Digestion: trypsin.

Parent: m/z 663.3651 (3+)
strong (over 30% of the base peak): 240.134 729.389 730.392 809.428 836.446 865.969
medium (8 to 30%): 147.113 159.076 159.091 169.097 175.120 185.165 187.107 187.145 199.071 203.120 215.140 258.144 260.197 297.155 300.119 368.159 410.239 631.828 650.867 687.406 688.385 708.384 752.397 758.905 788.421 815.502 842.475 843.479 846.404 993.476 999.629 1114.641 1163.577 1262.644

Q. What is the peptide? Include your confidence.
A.
1) ASVITTDWDAIKGEQILK | highly likely, 90%

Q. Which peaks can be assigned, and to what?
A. y1 +K (147.113); y2 +L (260.197); y3^2 +I (187.145); y6 +GEQ (687.406); y7 +K (815.502); y9 +AI (999.629); y10 +D (1114.641); y11^2 +W (650.867); y12^2 +D (708.384); y13^2 +T (758.905); y14^2 +T (809.428); y15^2 +I (865.969); b2 +AS (159.076); b3 +V (258.144); b3-H2O (240.134); SV-H2O internal (169.097); SV internal (187.107); IT internal (215.140); imm. W (159.091)

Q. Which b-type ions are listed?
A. b2 and b3.

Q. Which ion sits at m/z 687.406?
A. The m/z 687.406 peak is y6, meaning the last 6 residues (GEQILK), charge 1+.